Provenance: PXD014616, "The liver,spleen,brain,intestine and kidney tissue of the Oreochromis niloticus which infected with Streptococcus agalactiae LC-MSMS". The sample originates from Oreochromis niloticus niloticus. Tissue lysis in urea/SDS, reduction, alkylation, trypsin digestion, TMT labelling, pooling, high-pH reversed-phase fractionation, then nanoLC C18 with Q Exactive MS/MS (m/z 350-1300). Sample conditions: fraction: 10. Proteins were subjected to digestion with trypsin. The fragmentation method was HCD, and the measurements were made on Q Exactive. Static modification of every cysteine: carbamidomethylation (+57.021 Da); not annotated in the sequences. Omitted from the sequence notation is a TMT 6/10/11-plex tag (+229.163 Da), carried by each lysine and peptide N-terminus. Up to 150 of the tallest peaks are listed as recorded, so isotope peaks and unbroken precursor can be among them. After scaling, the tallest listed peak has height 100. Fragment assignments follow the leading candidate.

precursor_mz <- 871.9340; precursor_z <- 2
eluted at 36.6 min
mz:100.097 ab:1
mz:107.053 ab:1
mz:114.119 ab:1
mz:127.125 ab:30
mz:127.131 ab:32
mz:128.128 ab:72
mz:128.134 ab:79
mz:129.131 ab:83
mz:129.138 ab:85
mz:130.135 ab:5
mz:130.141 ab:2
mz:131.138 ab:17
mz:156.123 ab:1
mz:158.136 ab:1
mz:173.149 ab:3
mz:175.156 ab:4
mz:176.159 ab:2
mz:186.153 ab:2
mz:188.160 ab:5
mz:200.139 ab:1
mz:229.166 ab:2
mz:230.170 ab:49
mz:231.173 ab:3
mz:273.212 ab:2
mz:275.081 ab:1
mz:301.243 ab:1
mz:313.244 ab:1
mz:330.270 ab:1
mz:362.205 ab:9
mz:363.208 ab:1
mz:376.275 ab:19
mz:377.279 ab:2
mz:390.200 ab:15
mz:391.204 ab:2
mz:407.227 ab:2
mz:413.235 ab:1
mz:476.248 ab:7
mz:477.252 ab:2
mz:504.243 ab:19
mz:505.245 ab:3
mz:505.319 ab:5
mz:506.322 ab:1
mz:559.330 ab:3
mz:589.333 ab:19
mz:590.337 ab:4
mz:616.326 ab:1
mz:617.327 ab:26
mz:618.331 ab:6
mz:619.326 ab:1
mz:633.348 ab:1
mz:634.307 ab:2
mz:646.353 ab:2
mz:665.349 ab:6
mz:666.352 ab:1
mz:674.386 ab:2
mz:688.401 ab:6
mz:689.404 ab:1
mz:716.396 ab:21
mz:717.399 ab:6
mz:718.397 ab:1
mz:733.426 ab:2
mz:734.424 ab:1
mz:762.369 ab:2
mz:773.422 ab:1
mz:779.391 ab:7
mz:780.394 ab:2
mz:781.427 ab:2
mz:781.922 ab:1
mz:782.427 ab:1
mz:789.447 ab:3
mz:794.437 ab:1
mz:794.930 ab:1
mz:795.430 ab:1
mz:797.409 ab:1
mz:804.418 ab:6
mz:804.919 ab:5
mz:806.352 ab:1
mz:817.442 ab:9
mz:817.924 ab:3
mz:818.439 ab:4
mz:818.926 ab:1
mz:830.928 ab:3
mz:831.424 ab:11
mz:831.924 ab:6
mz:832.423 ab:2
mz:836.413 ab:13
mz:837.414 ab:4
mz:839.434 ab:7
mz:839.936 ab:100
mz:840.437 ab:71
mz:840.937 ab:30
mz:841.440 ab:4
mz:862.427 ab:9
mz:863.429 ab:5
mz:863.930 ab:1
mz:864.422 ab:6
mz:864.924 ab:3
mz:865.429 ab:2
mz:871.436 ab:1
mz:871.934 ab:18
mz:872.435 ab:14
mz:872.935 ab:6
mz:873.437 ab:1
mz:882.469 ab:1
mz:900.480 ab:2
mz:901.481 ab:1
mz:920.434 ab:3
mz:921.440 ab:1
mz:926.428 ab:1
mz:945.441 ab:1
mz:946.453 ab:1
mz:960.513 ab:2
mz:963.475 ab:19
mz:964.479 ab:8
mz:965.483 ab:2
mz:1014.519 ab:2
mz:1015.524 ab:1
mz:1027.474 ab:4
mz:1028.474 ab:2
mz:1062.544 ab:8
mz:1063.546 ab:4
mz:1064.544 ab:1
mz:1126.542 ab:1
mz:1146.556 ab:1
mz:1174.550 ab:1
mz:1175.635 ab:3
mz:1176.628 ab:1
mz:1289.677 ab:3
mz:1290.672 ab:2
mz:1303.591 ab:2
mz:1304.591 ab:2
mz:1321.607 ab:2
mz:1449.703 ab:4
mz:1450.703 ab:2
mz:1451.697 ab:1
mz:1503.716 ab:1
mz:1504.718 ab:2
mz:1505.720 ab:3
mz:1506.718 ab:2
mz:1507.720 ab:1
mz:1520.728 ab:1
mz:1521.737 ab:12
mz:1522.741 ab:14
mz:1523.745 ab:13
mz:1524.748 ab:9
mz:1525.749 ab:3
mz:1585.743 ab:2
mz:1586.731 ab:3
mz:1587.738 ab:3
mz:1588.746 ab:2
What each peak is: 376.275 y1; 505.319 y2; 665.349 y3; 779.391 y4; 926.428 y5; 1027.474 y6; 1126.542 y7; 390.200 b1; 504.243 b2; 617.327 b3; 716.396 b4; 817.442 b5; 762.369 y4-NH3; 862.427 y5-CH4SO; 963.475 y6-CH4SO; 1062.544 y7-CH4SO; 1175.635 y8-CH4SO; 1289.677 y9-CH4SO; 900.480 b6-CH4SO; 1014.519 b7-CH4SO; 1174.550 b8-CH4SO; 1303.591 b9-CH4SO; 362.205 a1; 476.248 a2; 589.333 a3; 688.401 a4; 789.447 a5; 839.936 parent-CH4SO++; 871.934 parent++; 230.170 cleaved tag; 127.125 reporter; 127.131 reporter; 128.128 reporter; 128.134 reporter; 129.131 reporter; 129.138 reporter; 130.135 reporter; 130.141 reporter; 131.138 reporter; 231.173 cleaved tag 13C; 363.208 a1 13C; 377.279 y1 13C; 391.204 b1 13C; 477.252 a2 13C; 505.245 b2 13C; 506.322 y2 13C; 590.337 a3 13C; 618.331 b3 13C; 666.352 y3 13C; 689.404 a4 13C; 717.399 b4 13C; 718.397 b4 13C2; 780.394 y4 13C; 818.439 b5 13C; 840.437 parent-CH4SO++ 13C; 840.937 parent-CH4SO++ 13C2; 841.440 parent-CH4SO++ 13C3; 863.429 y5-CH4SO 13C; 872.435 parent++ 13C; 872.935 parent++ 13C2; 873.437 parent++ 13C3; 901.481 b6-CH4SO 13C; 964.479 y6-CH4SO 13C; 965.483 y6-CH4SO 13C2; 1015.524 b7-CH4SO 13C; 1028.474 y6 13C; 1063.546 y7-CH4SO 13C; 1064.544 y7-CH4SO 13C2; 1176.628 y8-CH4SO 13C; 1290.672 y9-CH4SO 13C; 1304.591 b9-CH4SO 13C
Peptide call: CNLVTM(+15.99)NCEK (prob. 0.99)
Elemental formula: C65[13C]8H125N17[15N]2O23S3
Matched intensity: 82%